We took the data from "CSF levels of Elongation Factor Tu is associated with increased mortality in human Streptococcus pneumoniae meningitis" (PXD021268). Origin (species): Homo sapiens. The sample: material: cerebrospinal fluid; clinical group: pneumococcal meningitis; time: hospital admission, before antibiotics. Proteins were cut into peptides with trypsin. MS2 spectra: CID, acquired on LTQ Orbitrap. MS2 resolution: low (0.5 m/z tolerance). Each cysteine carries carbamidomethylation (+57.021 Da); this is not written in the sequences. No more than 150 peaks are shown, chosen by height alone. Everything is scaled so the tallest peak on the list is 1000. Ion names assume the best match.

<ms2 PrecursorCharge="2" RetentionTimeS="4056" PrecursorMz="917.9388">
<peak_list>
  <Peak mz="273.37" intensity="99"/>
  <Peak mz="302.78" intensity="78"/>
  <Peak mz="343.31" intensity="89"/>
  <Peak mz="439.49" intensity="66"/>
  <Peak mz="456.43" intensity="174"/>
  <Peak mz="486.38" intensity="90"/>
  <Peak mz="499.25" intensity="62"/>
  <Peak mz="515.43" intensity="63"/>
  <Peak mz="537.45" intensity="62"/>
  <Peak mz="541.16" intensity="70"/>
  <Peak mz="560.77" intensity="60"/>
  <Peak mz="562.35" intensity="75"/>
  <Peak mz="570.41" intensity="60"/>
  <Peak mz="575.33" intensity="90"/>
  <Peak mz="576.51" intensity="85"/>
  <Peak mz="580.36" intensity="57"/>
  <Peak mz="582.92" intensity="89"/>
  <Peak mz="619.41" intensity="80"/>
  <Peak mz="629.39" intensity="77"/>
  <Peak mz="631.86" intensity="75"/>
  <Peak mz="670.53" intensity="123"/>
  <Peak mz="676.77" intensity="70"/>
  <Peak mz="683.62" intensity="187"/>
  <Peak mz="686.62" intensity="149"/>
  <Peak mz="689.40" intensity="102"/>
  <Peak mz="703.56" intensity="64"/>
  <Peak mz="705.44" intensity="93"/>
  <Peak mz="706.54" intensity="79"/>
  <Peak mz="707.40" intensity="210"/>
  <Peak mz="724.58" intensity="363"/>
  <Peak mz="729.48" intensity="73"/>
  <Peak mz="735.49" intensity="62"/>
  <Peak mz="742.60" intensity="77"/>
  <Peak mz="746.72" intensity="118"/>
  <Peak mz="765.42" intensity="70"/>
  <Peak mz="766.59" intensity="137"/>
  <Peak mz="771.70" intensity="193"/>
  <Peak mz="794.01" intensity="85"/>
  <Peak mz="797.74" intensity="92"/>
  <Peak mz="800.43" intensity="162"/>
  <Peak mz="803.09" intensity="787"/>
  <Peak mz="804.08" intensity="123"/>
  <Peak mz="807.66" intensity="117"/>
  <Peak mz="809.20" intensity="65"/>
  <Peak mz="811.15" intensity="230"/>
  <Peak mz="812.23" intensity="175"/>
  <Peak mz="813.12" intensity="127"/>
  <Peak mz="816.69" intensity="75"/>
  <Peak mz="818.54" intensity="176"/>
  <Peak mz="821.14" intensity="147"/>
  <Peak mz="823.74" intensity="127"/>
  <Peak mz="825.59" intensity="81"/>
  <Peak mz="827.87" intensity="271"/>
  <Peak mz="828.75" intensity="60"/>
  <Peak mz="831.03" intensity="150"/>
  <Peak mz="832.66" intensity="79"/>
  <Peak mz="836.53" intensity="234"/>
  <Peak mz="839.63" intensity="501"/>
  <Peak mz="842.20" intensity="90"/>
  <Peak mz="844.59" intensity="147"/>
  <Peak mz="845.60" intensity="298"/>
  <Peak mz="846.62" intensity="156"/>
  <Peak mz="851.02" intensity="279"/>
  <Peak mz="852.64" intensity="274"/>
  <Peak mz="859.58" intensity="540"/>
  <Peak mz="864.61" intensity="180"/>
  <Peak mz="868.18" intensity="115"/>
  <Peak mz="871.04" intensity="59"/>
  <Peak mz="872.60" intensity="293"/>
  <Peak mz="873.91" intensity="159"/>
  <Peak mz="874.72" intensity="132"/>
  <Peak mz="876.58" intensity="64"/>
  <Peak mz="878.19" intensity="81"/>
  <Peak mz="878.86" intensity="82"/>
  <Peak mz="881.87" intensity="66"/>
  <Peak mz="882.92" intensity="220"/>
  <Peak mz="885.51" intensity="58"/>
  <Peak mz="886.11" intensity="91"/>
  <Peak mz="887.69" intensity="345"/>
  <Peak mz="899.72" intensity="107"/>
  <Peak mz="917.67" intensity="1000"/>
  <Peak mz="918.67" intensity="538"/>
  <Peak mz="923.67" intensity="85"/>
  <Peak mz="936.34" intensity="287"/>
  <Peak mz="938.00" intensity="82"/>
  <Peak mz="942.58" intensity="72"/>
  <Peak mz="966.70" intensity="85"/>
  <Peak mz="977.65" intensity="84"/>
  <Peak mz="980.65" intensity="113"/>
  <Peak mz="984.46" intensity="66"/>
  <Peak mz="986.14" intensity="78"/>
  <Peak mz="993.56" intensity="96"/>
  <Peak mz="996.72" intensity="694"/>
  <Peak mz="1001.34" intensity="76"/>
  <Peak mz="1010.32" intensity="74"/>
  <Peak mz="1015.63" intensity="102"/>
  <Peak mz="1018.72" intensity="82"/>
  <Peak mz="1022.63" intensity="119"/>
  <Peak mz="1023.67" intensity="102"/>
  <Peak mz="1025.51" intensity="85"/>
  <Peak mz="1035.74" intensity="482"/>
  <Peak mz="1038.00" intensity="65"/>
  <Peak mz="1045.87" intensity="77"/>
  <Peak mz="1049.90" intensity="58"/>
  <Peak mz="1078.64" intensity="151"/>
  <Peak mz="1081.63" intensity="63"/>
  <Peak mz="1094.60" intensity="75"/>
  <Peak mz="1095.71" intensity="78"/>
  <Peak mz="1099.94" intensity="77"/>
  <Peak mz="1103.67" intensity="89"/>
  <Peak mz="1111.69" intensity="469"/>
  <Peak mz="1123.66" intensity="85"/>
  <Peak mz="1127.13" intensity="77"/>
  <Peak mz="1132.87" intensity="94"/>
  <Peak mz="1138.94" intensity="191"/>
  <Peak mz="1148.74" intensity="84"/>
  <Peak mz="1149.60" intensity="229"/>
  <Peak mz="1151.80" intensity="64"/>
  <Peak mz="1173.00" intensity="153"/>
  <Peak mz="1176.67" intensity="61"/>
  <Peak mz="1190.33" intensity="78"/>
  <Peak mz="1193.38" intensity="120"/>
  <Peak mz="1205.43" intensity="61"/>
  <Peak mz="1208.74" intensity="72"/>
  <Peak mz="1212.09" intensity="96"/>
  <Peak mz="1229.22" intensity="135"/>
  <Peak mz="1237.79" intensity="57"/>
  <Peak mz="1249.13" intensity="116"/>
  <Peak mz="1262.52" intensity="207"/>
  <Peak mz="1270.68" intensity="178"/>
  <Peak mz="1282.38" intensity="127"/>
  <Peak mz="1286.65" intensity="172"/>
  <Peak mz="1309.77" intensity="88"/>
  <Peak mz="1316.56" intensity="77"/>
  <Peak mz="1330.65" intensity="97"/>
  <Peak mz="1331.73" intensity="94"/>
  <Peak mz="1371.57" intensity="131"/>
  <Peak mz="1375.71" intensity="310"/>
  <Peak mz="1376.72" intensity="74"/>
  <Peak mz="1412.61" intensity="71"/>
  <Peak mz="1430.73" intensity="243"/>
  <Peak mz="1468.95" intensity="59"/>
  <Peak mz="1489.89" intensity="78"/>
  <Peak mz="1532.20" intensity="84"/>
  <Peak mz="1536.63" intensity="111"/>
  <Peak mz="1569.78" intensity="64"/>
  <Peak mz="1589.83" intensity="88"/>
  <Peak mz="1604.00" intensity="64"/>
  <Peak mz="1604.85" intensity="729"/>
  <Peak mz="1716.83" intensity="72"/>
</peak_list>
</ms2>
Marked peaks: 686.62 is y6; 800.43 is y7 +N; 899.72 is y8 +V; 996.72 is y9 +P; 1111.69 is y10 +D; 724.58 is b6; 839.63 is b7 +D; 936.34 is b8 +P; 1035.74 is b9 +V; 1149.60 is b10 +N; 1375.71 is b12 +LL; 1489.89 is b13 +N; 1604.85 is b14 +D; 486.38 is b4-H2O; 707.40 is b6-NH3; 1376.72 is b12 M+1
Candidates:
1. IFENGYDPVNLLNDIV	very high, 99%
Theoretical neutral mass: 1833.9149 Da
Precursor error: -28.2 ppm
Matched intensity: 22%
Bond coverage: 8 of 15
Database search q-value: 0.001
Protein's organism: Homo sapiens
Termini: one end was not made by the enzyme
Residues the ladder does not order: I1-Y6, I15-V16